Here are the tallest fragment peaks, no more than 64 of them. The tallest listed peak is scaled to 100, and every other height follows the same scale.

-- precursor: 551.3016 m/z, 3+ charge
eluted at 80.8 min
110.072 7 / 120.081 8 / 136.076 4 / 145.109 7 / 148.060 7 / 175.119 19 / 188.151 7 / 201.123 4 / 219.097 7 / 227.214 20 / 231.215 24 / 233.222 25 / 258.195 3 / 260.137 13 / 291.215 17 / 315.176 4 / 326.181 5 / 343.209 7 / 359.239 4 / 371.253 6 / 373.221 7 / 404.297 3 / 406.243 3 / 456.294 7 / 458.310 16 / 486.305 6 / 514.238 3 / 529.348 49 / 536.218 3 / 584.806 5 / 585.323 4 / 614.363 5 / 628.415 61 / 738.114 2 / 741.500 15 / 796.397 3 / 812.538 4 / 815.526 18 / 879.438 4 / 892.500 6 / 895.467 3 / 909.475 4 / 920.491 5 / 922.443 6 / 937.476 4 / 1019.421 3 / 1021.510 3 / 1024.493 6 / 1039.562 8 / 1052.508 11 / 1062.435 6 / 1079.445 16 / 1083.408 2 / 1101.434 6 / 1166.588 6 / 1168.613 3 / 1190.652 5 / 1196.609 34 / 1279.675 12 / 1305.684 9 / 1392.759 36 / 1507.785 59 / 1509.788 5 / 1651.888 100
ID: [iTRAQ4plex]-DILQVGQFEIPAR plus a sodium ion in place of a proton (+21.982 Da), site not determined 90%
Observed mass: 1650.883 Da
Annotation: 175.119 -> y1, 343.209 -> y3, 456.294 -> y4, 1166.588 -> y10, 1279.675 -> y11, 1392.759 -> y12, 260.137 -> b1, 373.221 -> b2, 486.305 -> b3, 614.363 -> b4, 1196.609 -> b9, 326.181 -> y3-NH3, 922.443 -> y8-NH3, 1021.510 -> y9-NH3, 458.310 -> a3, 1168.613 -> a9, 1651.888 -> precursor, 120.081 -> immonium F, 145.109 -> tag ion

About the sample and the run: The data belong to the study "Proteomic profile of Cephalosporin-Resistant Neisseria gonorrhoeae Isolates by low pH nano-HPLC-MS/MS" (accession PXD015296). Derived from Neisseria gonorrhoeae. Recorded for this sample: material: cells; medium: GC agar; time: 20 h growth; extract: whole-cell lysate, tryptic peptides; itraq channels: reference strain ATCC 49226 (114) and three cephalosporin-resistant clinical isolates (115, 116, 117). Cleavage enzyme: trypsin. The instrument in this experiment was Q Exactive.